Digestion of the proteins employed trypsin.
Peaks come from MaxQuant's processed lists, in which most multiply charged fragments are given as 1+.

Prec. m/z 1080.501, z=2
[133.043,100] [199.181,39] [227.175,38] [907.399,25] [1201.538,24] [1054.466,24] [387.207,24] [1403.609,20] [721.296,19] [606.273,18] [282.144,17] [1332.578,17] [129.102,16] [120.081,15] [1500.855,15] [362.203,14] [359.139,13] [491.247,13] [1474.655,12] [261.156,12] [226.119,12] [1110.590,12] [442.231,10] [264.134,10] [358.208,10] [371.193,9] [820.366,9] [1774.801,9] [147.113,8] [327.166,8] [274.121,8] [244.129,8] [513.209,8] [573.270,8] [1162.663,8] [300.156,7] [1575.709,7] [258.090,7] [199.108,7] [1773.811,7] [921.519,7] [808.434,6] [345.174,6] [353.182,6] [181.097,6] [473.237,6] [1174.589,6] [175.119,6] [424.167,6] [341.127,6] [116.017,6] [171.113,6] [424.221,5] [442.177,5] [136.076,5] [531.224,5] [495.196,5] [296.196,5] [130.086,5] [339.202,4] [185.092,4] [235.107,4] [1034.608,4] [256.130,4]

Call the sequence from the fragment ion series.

Taking the precursor at m/z 1080.501 with its charge of 2+, we get a neutral mass of 2158.987 Da.

Series: y; read from: C-terminus; start: water plus a proton (19.018):
y1 147.113: +128.095 = K
y2 261.156: +114.043 = N
y3 362.203: +101.047 = T
y4 491.247: +129.044 = E
y5 606.273: +115.026 = D
y6 721.296: +115.023 = D
y7 820.366: +99.070 = V
y8 907.399: +87.033 = S
y9 1054.466: +147.067 = F
y10 1201.538: +147.072 = F
y11 1332.578: +131.040 = M
y12 1403.609: +71.031 = A
y13 1474.655: +71.046 = A
y14 1575.709: +101.054 = T
y16 1773.811: +198.102 = a mass that would fit P + T
Difference between MH+ and the last y ion: 386.18 = an unread stretch

From the N-terminus, the b series, with one proton (1.007) as its origin:
b2 227.175: +226.168 = a mass that would fit L/I + L/I
b3 387.207: +160.032 = C(+57.02)

The steps fix [gap 226.168]C(cam)[gap 198.102]TAAMFFSVDDETNK, where a mass stands for residues that they leave open.

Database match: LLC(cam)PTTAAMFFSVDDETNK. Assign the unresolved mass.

226.168 = LL (calculated 226.168)
198.102 = PT (calculated 198.100)
The whole peptide comes to 2158.991 Da, against 2158.987 measured.

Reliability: firm
Assignments: 133.043 is imm. C(cam); 199.181 is a(2); 227.175 is b(2); 907.399 is y(8); 1201.538 is y(10); 1054.466 is y(9); 387.207 is b(3); 1403.609 is y(12); 721.296 is y(6); 606.273 is y(5); 282.144 is int(PTT-H2O); 1332.578 is y(11); 129.102 is y(1)-H2O; 120.081 is imm. F; 362.203 is y(3); 359.139 is int(C(cam)PT); 491.247 is y(4); 1474.655 is y(13); 261.156 is y(2); 442.231 is int(PTTAA); 371.193 is int(PTTA); 820.366 is y(7); 1774.801 is y(16) 13C; 147.113 is y(1); 274.121 is int(LC(cam)); 244.129 is y(2)-NH3; 573.270 is int(PTTAAM); 300.156 is int(PTT); 1575.709 is y(14); 258.090 is int(C(cam)P); 199.108 is int(PT); 1773.811 is y(16); 345.174 is y(3)-NH3; 181.097 is int(PT-H2O); 473.237 is y(4)-H2O; 341.127 is int(C(cam)PT-H2O); 171.113 is int(PT-CO); 130.086 is y(1)-NH3; 235.107 is int(FS)